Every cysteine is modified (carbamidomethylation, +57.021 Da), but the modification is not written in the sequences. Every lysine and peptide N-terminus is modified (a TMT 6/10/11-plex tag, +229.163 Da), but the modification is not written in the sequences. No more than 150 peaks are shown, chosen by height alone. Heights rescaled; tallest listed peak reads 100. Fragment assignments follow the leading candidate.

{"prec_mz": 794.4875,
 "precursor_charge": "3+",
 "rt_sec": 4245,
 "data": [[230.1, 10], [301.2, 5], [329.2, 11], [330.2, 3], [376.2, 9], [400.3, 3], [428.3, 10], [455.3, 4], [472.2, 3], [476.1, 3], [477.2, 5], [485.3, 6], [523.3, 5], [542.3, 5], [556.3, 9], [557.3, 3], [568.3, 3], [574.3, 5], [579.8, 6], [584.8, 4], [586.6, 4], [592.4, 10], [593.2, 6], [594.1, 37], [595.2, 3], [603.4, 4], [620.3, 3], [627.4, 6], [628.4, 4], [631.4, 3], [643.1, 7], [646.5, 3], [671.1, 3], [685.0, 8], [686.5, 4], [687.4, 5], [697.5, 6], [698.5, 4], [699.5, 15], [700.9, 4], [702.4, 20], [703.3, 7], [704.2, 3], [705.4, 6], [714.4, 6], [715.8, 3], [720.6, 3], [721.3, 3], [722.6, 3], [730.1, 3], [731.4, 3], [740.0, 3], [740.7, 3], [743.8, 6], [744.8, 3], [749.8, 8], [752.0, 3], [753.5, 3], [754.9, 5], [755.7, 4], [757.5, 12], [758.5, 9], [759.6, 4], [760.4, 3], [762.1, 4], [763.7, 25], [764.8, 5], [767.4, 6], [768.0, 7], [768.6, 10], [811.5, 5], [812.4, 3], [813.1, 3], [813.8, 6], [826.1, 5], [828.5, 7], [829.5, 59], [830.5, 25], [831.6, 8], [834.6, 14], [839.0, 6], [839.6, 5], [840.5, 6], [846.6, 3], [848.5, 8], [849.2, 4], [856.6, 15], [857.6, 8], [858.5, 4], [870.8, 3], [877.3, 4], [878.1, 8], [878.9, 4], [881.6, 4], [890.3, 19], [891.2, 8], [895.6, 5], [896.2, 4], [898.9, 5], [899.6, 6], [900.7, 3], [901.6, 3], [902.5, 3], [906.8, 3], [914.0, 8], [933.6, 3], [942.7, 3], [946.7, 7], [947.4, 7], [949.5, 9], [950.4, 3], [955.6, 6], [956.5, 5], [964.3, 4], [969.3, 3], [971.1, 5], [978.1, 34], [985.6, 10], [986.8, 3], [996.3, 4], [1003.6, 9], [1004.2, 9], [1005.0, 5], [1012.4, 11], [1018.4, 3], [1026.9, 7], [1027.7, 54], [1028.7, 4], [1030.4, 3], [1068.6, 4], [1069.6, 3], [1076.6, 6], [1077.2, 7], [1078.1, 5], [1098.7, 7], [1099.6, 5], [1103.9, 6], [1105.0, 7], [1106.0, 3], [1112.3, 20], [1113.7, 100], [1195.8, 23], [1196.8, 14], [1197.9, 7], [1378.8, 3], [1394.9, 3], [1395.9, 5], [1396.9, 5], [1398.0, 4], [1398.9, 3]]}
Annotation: 329.2 [b1], 428.3 [b2], 472.2 [y4], 485.3 [b3], 556.3 [b4], 557.3 [b4 13C], 594.1 [b8^2], 627.4 [b5], 686.5 [y6], 714.4 [b6], 757.5 [y7], 763.7 [b11^2], 829.5 [b7], 830.5 [b7 13C], 834.6 [y13^2], 848.5 [b13^2], 856.6 [y8], 857.6 [y8 13C], 890.3 [b14-H2O^2], 949.5 [y16^2], 978.1 [y17^2], 985.6 [y9], 986.8 [y9 13C], 1003.6 [b16-NH3^2 or b16-H2O^2], 1012.4 [b16^2], 1098.7 [y10], 1099.6 [y10 13C], 1195.8 [y11], 1196.8 [y11 13C], 1396.9 [b10], 1398.0 [b10 13C]
Match: VVGAASDKPLEVATLLLAR, 99%
Modified residues: only the fixed ones
Mass error: -2.2 ppm
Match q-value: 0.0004
Protein: Uncharacterized protein (PECAL_3P01290, A0A8J2WWI0)
Neutral mass: 2380.441 Da

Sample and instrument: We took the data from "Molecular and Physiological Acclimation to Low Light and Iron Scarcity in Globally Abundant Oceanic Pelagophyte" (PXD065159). Organism of origin: Pelagomonas calceolata. Experimental condition: strain: CCMP1756; material: cells; medium: Aquil synthetic seawater; mixed conditions: iron replete, deplete and resupply at high and low light, day and night, plus pooled reference; fraction: 9. Protease for the digest: trypsin. Fragmentation by CID; spectra measured on LTQ Orbitrap Velos. Fragment masses are of low resolution, good to about 0.5 m/z.